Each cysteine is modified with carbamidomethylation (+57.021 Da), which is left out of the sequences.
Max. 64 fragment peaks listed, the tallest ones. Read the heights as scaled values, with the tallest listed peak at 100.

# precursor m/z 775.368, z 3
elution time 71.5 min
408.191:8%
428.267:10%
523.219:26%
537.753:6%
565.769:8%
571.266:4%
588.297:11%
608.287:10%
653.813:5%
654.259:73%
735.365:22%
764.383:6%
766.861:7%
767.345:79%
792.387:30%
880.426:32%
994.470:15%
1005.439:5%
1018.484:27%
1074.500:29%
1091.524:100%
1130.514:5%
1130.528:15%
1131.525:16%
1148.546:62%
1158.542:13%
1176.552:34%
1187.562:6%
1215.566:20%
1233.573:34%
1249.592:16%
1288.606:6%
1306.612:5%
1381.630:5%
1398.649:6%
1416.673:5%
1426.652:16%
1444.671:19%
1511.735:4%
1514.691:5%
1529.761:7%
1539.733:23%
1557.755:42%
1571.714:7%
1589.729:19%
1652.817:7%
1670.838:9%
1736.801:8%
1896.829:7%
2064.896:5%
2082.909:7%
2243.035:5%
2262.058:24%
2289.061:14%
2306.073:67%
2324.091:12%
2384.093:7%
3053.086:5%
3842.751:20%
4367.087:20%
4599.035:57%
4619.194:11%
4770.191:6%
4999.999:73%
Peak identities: y9 (1091.524) | y6 (767.345) | y5 (654.259) | y10 (1148.546) | b14 (1557.755) | b10 (1176.552) | b11 (1233.573) | y7 (880.426) | b6 (792.387) | y9-NH3 (1074.500) | b8 (1018.484) | y4 (523.219) | b14-H2O (1539.733) | b5 (735.365) | b11-H2O (1215.566) | y15 (1589.729) | b13 (1444.671) | y10-NH3 (1131.525) | b13-H2O (1426.652) | y11 (1249.592) | y10-H2O (1130.528) | y8 (994.470) | b10-H2O (1158.542) | prec (2324.091) | b4 (588.297) | b3 (428.267) | b11-H2O 2+ (608.287) | b15 (1670.838) | y3 (408.191) | y10-H2O 2+ (565.769) | y16 (1736.801) | y18 (2082.909) | y14 2+ (766.861) | a14 (1529.761) | y17 (1896.829) | y15-H2O (1571.714) | b15-H2O (1652.817) | y12-H2O (1288.606) | y9-NH3 2+ (537.753) | y14-H2O (1514.691) | y12 (1306.612) | y18-H2O (2064.896) | y12 2+ (653.813) | a13 (1416.673) | b4-NH3 (571.266)
Rank 1: KIWCFGPEGTGPNLLMDCTK
Confidence in the match: secure
Molecular formula: C102H158N26O30S3 | Intensity explained: 73% | Backbone bonds with an ion: 15 of 19 | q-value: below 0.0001 | Residues the ladder does not order: K1-I2, P7-E8, C18-K20

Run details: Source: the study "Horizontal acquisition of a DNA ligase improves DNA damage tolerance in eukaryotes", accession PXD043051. The sample is from Adineta vaga. The sample: material: whole animal soluble protein extract. The enzyme used for digestion was trypsin. Spectra from timsTOF Pro.